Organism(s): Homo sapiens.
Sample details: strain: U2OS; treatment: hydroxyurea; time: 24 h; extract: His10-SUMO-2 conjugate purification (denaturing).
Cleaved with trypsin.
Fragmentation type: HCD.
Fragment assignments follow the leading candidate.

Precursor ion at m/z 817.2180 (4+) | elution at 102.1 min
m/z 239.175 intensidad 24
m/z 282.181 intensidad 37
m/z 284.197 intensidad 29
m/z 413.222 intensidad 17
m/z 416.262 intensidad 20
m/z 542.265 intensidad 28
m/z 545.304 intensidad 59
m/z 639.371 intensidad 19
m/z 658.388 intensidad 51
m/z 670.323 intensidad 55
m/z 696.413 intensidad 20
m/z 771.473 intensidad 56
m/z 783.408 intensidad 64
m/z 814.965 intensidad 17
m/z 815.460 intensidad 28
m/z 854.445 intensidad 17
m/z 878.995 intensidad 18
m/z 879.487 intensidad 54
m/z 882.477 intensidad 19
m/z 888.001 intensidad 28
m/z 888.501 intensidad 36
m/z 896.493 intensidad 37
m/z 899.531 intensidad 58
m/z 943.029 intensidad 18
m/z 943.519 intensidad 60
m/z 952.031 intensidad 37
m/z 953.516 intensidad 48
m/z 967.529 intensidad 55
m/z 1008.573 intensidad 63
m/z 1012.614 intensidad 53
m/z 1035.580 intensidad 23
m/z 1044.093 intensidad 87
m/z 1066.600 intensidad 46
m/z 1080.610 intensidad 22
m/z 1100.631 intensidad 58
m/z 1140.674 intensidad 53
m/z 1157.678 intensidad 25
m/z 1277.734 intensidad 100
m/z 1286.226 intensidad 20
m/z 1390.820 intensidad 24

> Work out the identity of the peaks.
282.18: internal PAL; 284.20: b3; 413.22: internal PALM; 416.26: y3; 542.27: internal PALME; 545.30: y4; 639.37: y10^2; 658.39: y5; 670.32: internal PALMEQ; 696.41: b7; 771.47: y6; 814.97: y13-H2O^2; 815.46: y13-NH3^2; 879.00: y14-H2O^2; 879.49: y14-NH3^2; 888.00: y14^2; 888.50: y14^2 M+1; 899.53: y7; 943.03: y15-H2O^2; 943.52: y15-NH3^2; 952.03: y15^2; 953.52: b9; 1008.57: y16^2; 1012.61: y8; 1035.58: y17-NH3^2; 1044.09: y17^2; 1066.60: b10; 1100.63: y18^2; 1140.67: y9; 1277.73: y10; 1390.82: y11

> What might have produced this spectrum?
#1 LAVPALMEQLLALQQQQIHQLQLIEQIR | secure, 99%

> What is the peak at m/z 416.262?
The ion observed at m/z 416.262 is y3. It represents the last 3 residues (QIR), charge 1+.

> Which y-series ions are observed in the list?
y3, y4, y5, y6, y7, y8, y9, y10, y11, y14, y15, y16, y17 and y18.

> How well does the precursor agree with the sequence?
We calculate m/z 817.2168, so the error is +1.5 ppm.

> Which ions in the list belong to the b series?
b3, b7, b9 and b10.